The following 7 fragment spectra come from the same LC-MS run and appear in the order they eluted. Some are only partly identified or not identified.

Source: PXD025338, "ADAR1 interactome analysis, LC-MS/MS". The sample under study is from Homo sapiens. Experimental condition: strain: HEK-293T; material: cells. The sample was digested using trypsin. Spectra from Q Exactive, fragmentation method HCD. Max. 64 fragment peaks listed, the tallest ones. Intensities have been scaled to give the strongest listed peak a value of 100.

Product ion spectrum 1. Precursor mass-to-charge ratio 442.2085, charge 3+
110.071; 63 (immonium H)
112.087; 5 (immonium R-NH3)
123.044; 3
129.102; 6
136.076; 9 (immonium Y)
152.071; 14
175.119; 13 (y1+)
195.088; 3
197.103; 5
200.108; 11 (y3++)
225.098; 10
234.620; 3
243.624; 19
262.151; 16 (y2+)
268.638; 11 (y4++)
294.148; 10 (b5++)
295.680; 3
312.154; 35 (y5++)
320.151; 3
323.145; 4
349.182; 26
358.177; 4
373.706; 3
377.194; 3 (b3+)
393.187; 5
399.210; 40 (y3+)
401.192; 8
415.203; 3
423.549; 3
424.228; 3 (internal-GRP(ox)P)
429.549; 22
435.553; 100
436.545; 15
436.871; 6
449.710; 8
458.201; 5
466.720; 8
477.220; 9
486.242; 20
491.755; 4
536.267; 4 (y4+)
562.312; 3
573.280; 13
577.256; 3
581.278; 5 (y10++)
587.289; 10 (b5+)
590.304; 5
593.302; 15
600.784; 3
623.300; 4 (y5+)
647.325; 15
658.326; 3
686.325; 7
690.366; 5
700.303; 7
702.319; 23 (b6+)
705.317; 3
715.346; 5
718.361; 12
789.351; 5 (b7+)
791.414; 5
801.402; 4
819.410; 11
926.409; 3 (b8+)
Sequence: YGRP(ox)PDSHHSR
Confidence: 15%
Other possibilities: YGRPP(ox)DSHHSR (confidence 15%)
The site of the modification is ambiguous.
Observed mass: 1323.604 Da

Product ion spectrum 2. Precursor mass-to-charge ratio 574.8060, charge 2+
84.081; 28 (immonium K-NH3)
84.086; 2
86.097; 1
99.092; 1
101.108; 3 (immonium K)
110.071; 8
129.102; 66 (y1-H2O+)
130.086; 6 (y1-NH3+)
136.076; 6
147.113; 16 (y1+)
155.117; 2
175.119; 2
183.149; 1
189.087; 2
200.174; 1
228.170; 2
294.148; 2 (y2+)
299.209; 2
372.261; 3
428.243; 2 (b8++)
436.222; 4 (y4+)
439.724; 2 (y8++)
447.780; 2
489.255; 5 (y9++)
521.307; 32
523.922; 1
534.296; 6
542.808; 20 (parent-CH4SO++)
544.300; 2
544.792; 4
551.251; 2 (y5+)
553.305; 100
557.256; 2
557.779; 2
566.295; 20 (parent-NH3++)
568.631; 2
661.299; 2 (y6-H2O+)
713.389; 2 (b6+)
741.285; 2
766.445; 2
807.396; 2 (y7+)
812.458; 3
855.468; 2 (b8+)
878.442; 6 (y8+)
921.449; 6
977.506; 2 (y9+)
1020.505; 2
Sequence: K(carb)VAKQDAAM(ox)K
Confidence: 65%
Other possibilities: KVAK(carb)QDAAM(ox)K (confidence 20%); (carb)-KVAKQDAAM(ox)K (confidence 5%)
The site of the modification is ambiguous.
Observed mass: 1147.597 Da

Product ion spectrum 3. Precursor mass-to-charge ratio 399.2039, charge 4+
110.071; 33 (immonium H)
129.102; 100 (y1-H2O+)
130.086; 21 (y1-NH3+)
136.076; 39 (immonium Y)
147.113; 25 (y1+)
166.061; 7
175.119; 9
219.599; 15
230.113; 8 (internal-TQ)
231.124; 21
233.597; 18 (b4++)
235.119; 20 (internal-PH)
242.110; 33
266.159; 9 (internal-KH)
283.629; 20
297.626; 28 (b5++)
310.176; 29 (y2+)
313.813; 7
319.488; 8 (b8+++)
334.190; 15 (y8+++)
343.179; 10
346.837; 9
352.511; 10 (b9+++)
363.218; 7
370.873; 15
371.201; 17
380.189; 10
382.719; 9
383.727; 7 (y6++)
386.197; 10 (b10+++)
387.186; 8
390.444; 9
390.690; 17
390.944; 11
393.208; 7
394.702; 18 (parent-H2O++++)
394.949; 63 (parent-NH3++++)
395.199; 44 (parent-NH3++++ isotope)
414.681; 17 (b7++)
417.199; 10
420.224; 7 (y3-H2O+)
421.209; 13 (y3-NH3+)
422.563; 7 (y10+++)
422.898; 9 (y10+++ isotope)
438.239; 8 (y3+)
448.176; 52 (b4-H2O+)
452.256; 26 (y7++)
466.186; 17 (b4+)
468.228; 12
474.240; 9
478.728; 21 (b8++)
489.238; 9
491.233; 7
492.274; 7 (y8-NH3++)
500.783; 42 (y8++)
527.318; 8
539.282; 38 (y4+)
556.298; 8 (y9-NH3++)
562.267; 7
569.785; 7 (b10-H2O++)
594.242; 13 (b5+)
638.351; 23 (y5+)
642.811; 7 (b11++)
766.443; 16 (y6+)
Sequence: C(pyrocam)GKHQPHKVTQYK
Confidence: 70%
Observed mass: 1592.786 Da

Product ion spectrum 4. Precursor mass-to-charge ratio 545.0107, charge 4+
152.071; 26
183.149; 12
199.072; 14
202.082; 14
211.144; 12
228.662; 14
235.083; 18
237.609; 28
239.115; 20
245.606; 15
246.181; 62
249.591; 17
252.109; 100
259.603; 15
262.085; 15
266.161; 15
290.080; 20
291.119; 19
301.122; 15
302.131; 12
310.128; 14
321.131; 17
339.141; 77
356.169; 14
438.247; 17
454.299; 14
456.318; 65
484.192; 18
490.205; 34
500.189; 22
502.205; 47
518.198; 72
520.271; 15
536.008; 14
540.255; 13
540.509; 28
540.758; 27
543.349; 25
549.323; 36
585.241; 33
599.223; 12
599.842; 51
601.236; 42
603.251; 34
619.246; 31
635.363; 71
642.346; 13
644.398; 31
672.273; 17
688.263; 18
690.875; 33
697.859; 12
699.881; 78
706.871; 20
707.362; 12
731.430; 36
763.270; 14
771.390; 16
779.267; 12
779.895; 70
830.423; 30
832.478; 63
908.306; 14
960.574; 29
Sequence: no peptide assigned
Observed mass: 2176.014 Da

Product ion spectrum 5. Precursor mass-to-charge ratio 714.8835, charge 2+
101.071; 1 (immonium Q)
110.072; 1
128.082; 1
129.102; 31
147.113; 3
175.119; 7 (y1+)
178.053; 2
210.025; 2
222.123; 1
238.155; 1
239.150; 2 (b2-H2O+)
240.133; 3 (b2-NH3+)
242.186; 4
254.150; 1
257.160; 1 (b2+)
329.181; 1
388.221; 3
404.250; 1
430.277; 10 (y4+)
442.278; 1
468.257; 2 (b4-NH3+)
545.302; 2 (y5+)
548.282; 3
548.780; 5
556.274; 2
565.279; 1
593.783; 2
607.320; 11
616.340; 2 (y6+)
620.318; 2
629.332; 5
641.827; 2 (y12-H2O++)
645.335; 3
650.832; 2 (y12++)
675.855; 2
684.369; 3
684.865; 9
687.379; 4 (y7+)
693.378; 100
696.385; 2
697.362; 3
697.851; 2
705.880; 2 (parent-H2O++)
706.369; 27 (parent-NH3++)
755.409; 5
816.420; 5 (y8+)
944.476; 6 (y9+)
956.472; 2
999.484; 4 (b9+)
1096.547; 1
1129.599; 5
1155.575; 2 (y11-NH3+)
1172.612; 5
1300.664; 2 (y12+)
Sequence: KQGK(carb)QEAADAALR
Confidence: 80%
Observed mass: 1427.752 Da

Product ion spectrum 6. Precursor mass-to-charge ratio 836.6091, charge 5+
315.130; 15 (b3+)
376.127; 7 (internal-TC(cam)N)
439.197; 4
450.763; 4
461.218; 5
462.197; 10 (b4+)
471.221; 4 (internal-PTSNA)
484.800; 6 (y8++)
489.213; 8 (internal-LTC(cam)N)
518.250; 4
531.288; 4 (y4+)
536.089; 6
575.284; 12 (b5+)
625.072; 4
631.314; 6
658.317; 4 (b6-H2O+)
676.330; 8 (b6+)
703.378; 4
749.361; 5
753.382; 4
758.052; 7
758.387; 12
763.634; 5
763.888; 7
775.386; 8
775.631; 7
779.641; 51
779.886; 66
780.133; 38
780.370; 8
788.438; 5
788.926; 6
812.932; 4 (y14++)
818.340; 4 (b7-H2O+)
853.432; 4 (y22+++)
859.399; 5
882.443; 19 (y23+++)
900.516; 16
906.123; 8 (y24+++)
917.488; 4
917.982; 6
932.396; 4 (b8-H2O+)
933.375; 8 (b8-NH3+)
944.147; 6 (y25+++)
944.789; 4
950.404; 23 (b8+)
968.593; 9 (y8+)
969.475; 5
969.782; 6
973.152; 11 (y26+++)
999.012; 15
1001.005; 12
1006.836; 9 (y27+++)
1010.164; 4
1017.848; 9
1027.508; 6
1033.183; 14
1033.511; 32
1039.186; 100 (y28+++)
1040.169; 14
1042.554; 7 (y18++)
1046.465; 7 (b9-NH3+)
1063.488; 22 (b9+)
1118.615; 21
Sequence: NAEFLTC(cam)NIPTSNASNNM(ox)VTTEKVENGQEPVIKLENR at M+1
Confidence: 65%
Other possibilities: NAEFLTC(cam)NIPTSNASNN(deam)M(ox)VTTEKVENGQEPVIKLENR (confidence 5%); NAEFLTC(cam)NIPTSN(deam)ASNNM(ox)VTTEKVENGQEPVIKLENR (confidence 5%); NAEFLTC(cam)NIPTSNASN(deam)NM(ox)VTTEKVENGQEPVIKLENR (confidence 5%)
Deamidation and a 13C precursor both add about 1 Da.
Observed mass: 4178.009 Da (M+1 peak)

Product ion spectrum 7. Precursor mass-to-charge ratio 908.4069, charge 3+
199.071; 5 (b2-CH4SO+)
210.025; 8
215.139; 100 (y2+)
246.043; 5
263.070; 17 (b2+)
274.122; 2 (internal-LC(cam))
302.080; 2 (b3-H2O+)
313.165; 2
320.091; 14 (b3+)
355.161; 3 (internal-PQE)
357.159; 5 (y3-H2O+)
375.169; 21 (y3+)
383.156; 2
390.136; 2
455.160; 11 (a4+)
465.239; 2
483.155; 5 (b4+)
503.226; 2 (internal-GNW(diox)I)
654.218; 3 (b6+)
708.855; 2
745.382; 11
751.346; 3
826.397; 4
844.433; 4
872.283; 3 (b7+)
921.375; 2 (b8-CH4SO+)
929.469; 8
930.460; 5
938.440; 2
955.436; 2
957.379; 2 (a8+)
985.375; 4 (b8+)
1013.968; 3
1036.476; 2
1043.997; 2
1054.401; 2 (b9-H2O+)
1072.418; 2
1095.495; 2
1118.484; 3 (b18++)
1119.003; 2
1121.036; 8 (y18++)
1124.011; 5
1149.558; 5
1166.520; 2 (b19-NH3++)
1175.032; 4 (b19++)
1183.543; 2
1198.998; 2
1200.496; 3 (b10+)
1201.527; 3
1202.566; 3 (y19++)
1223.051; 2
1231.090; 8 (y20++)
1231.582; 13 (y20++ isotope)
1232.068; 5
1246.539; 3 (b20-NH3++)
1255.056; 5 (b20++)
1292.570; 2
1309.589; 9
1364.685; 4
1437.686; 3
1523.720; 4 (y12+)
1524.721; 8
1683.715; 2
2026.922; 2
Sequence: DM(ox)GYGNW(diox)ISKPQEEKNFYLC(cam)PV
Confidence: 90%
Modifications: oxidation on M2, dioxidation on W7 and carbamidomethylation on C20
Observed mass: 2722.199 Da